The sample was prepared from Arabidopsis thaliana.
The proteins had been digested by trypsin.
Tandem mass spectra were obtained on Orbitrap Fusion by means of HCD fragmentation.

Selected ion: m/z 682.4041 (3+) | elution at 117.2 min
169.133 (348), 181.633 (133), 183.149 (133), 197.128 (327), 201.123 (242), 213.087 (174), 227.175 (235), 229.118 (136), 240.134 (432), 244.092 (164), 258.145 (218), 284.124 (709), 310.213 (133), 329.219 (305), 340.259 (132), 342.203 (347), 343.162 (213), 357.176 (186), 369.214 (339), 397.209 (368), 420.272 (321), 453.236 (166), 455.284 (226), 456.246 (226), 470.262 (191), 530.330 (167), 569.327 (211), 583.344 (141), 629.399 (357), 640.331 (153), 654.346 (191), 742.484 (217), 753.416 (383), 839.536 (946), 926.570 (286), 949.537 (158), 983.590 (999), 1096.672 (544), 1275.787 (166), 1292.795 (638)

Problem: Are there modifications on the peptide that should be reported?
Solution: None.

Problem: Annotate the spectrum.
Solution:
530.33: y4
629.40: y5 +V
742.48: y6 +L
839.54: y7 +P
420.27: y7²⁺
926.57: y8 +S
983.59: y9 +G
1096.67: y10 +I
1292.80: y12 +PV
201.12: b2 +VT
258.15: b3 +G
640.33: b7
753.42: b8 +I
949.54: b10 +PV
240.13: b3-H2O
169.13: int VP-CO
197.13: int VP
213.09: int PD
227.18: int LL
229.12: int VE
284.12: int PDA
310.21: int IPV
342.20: int LVE
397.21: int PDAI
455.28: int LVEL

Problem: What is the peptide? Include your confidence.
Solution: VTGVPDAIPVIGSPLVELLR
Reliability: confident

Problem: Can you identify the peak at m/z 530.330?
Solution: What appears at m/z 530.330 is y4, namely the last 4 residues (ELLR), charge 1+.

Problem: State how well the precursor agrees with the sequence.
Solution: Calc. m/z 682.4050, error -1.3 ppm.

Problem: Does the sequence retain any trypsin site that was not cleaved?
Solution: Missed sites: 0.